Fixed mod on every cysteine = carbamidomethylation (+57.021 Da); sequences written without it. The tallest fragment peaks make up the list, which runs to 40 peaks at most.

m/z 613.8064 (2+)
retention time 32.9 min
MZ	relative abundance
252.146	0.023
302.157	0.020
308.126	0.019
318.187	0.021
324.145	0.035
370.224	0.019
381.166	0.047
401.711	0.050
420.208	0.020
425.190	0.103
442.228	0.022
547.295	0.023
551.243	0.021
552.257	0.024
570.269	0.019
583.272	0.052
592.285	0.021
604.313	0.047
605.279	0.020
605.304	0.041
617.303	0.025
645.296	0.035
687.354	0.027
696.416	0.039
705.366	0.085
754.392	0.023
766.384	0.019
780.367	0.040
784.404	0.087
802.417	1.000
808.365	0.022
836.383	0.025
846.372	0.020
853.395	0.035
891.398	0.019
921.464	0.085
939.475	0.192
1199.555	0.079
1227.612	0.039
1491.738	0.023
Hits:
* TWHPTGSVWR [confident, 99%]
Modifications: none; Elemental formula: C57H79N17O14; Bonds covered: 5 of 9; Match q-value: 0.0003; Order taken from the database: T1-W2, S7-R10
Labelled peaks: 324.145 -> internal WH, 401.711 -> y7++, 425.190 -> b3+, 442.228 -> internal PTGSV, 547.295 -> y4+, 604.313 -> y5+, 605.279 -> b5-H2O+, 687.354 -> y6-H2O+, 705.366 -> y6+, 784.404 -> y7-H2O+, 802.417 -> y7+, 921.464 -> y8-H2O+, 939.475 -> y8+

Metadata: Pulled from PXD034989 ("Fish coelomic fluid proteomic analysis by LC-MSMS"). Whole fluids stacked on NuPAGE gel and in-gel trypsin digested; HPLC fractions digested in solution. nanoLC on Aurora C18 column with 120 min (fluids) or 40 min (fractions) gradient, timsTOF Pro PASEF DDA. Protease used: trypsin. Instrument = timsTOF Pro.